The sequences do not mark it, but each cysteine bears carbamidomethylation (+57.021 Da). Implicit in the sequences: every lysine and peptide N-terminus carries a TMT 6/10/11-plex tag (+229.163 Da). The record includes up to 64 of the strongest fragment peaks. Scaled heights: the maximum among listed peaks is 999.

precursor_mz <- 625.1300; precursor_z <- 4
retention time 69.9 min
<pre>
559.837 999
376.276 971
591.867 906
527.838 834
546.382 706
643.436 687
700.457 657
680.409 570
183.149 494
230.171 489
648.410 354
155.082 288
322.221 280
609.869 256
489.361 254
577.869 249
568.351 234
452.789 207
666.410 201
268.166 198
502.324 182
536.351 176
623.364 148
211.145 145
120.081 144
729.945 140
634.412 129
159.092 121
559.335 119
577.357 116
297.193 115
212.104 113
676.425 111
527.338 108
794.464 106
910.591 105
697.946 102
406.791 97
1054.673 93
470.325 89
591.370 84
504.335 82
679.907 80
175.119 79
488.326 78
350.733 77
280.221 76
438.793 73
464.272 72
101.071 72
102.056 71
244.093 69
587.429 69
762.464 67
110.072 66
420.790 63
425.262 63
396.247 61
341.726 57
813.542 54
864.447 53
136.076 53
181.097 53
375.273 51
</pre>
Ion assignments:
imm. Q	101.071
imm. E	102.056
GP internal	155.082
PL-CO internal	183.149
PL internal	211.145
GPG internal	212.104
intact tag	230.171
DQ internal	244.093
PLG internal	268.166
y4++	322.221
y5++	350.733
y1	376.276
b3++	396.247
b4++	452.789
y2	489.361
b5++	502.324
y3	546.382
b6++	559.837
b1	587.429
y4	643.436
b8++	680.409
y5	700.457
b9++	729.945
b10++	794.464
y6	813.542
y7	910.591
b6-CH4SO	1054.673
Proposed sequence: KM(ox)GLVDQLVEPLGPGIK
Certainty: probable
Modifications: oxidation on M2 | Formula: C105[13C]12H200N23[15N]3O30S | Calculated monoisotopic mass: 2496.4958 Da | Precursor mass error: -2.0 ppm | Bond coverage: 14 of 16 | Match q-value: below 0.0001 | Protein match: Trifunctional enzyme subunit alpha, mitochondrial (Hadha, Q8BMS1) | Protein's organism: Mus musculus | Precursor neutral mass: 2496.491 Da

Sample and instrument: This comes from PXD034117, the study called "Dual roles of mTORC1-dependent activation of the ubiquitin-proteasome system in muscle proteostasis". The biological material was derived from Mus musculus. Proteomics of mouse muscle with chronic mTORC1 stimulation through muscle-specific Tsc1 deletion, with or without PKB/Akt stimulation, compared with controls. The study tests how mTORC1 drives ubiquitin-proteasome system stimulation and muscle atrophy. Experimental condition: material: skeletal muscle. The protease here was trypsin. Measured on Q Exactive HF.